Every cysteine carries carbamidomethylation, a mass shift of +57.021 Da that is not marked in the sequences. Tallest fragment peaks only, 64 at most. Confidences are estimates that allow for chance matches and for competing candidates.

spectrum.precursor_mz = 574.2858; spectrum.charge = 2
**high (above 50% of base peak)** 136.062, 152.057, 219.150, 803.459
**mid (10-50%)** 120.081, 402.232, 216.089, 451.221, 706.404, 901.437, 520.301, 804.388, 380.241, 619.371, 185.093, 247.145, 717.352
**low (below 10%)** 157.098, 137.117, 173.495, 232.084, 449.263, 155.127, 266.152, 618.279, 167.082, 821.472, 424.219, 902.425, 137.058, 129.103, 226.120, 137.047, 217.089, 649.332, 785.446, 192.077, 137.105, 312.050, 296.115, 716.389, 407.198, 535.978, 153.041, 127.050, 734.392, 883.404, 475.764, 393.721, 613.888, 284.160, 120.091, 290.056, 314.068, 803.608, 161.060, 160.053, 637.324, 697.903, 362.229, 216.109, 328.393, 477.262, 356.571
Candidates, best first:
  VFPSVAS[+79.9663]PQK[+8.0142]	near certain
Mods: phosphorylation on S7 and a heavy SILAC label on K10
Molecular formula: C43[13C]6H79N10[15N]2O17P
Precursor mass error: +0.4 ppm
Matched intensity: 58%
Bond coverage: 6 of 9
Protein: Hemogen (HEMGN, Q9BXL5)
Protein positions: 117-126
Observed mass: 1146.557 Da
Order taken from the database: V1-F2, A6-S7, P8-Q9
Explained peaks:
- y1, 155.127
- y3, 380.241
- y5, 618.279
- y6, 717.352
- y7, 804.388
- y8, 901.437
- y8++, 451.221
- b2, 247.145
- y1-H2O, 137.117
- y3-H2O, 362.229
- y4-H3PO4, 449.263
- y5-H3PO4, 520.301
- y6-H3PO4, 619.371
- y7-H3PO4, 706.404
- y8-H3PO4, 803.459
- y8-H3PO4++, 402.232
- y9-H3PO4++, 475.764
- a2, 219.150
- int PS-CO, 157.098
- int PS-H2O, 167.082
- int PS, 185.093
- int PQ, 226.120
- int PSV-H2O, 266.152
- int PSV, 284.160
- imm(F), 120.081
- y8 iso1, 902.425

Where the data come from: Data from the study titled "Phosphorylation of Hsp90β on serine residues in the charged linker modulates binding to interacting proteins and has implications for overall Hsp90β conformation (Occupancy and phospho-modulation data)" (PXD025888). The sample was sourced from Homo sapiens. Which instrument? Orbitrap Fusion.